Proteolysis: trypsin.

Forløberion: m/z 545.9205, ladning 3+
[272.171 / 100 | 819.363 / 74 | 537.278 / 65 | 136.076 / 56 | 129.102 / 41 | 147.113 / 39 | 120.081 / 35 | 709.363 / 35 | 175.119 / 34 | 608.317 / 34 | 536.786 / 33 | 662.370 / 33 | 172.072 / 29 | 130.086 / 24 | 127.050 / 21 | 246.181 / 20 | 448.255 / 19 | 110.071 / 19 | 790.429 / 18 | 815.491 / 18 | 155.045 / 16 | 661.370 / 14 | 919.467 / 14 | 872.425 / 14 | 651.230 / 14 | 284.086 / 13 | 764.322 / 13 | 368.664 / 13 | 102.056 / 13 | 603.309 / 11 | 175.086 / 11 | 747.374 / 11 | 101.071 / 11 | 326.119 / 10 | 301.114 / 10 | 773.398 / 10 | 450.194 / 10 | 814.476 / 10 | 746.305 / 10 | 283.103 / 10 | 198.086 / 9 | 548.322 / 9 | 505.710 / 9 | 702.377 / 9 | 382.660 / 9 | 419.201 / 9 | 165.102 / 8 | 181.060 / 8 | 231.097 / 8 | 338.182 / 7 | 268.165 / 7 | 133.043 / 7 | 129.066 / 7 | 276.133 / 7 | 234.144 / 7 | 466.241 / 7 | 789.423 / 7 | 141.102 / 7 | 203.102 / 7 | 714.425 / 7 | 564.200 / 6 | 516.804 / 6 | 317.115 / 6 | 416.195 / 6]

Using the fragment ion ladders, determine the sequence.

The precursor appears at m/z 545.9205 with charge 3+; its neutral mass is 1634.740 Da.

The y ions, taken from the C-terminus, build up from water plus a proton (19.018):
y1 175.119: +156.101 = R
y2 338.182: +163.063 = Y
y3 466.241: +128.059 = Q
y4 537.278: +71.037 = A
y5 608.317: +71.039 = A
y6 709.363: +101.046 = T
y7 872.425: +163.062 = Y
From the last y ion up to MH+: 763.32 = residues left unassigned

Starting from a proton (1.007), the b series reads from the N-terminus:
b(n) 564.200: +563.193 = residues left unassigned
b(n) 651.230: +87.030 = S
b(n) 764.322: +113.092 = L/I

Sequence with mass gaps: (563.193 Da)SLYTAAQYR. Any L could be I.

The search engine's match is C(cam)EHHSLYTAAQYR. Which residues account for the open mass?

563.193 = C(cam)EHH (calculated 563.191)
Peptide mass: 1634.726 Da (calculated).

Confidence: probable, 90%
Assignments: 101.071 imm Q, 102.056 imm E, 110.071 imm H, 133.043 a1, 136.076 imm Y, 175.119 y1, 317.115 b5-H2O++, 326.119 b5++, 338.182 y2, 382.660 b6++, 466.241 y3, 505.710 b8-H2O++, 537.278 y4, 564.200 b4, 608.317 y5, 651.230 b5, 709.363 y6, 746.305 b6-H2O, 764.322 b6, 872.425 y7